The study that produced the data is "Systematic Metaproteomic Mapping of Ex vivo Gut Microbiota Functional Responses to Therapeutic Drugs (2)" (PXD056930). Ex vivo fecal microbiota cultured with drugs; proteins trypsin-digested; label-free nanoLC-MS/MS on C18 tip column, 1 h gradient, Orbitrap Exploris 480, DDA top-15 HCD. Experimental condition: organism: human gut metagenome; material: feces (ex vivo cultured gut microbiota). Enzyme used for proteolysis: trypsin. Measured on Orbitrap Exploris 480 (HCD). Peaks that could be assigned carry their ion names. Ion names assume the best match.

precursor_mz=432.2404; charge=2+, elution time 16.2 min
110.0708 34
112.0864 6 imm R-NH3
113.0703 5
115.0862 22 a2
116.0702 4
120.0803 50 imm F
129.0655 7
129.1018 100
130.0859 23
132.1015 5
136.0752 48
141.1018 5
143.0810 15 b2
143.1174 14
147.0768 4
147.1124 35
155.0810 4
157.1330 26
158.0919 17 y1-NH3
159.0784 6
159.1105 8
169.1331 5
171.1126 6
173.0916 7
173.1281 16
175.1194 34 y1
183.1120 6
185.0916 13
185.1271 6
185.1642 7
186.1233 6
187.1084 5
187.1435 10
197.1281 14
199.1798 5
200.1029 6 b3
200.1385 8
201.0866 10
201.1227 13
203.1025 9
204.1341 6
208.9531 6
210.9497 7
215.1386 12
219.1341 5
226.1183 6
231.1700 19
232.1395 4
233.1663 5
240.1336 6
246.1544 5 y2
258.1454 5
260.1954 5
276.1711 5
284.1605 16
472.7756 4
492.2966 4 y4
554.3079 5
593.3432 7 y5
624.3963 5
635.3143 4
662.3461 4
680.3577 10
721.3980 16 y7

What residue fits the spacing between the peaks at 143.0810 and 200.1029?
Peak-to-peak difference 57.0219; matches glycine (G), residue mass 57.0215.

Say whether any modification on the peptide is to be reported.
Nope.

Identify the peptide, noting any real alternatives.
AAGATFVAR (confidence 0.99)

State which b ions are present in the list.
b2 and b3.

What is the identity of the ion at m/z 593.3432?
At m/z 593.3432: y5, corresponding to the last 5 residues (TFVAR), charge 1+.

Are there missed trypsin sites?
None present.

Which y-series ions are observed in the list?
y1, y2, y4, y5 and y7.